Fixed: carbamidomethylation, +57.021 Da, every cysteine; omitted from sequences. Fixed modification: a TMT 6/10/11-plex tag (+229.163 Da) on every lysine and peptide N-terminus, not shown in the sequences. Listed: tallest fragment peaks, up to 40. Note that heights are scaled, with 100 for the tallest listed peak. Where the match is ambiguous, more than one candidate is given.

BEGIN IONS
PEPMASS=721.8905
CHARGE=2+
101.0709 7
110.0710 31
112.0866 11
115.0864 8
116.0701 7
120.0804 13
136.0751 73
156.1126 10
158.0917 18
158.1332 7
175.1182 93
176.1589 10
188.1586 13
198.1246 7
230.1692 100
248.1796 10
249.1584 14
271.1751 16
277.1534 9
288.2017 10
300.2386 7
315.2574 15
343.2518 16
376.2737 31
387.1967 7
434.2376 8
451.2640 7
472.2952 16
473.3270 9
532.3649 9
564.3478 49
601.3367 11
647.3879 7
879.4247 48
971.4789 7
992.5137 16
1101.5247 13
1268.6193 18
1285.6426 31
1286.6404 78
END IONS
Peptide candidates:
1) LEEYDIYLR: confident
Modifications: only the fixed ones
Monoisotopic mass: 1441.7656 Da
Precursor mass error: +0.6 ppm
Cleavages seen: 7 of 8
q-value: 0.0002
Source protein: Fibronectin type-III domain-containing protein (NEMVEDRAFT_v1g245242, A7SH50)
Observed mass: 1441.766 Da
Order not fixed by the main ion series: Y4-D5
Fragment ions: {"y1+": 175.1182, "y2+": 288.2017, "y3+": 451.2640, "y4+": 564.3478, "y7+": 971.4789, "b1+": 343.2518, "b2+": 472.2952, "b3+": 601.3367, "b5+": 879.4247, "b6+": 992.5137, "y1-NH3+": 158.0917, "y2-NH3+": 271.1751, "y3-NH3+": 434.2376, "a1+": 315.2574, "int(IY-CO)": 249.1584, "int(IY)": 277.1534, "imm(R-NH3)": 112.0866, "imm(Y)": 136.0751, "intact tag": 230.1692}

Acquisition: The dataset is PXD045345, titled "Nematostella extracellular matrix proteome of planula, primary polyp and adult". This one is from Nematostella vectensis. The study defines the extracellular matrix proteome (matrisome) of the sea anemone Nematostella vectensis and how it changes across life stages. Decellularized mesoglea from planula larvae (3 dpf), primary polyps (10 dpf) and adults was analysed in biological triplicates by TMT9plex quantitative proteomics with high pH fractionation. Sample conditions: material: decellularized mesoglea (extracellular matrix). Digested with trypsin. Run on Q Exactive.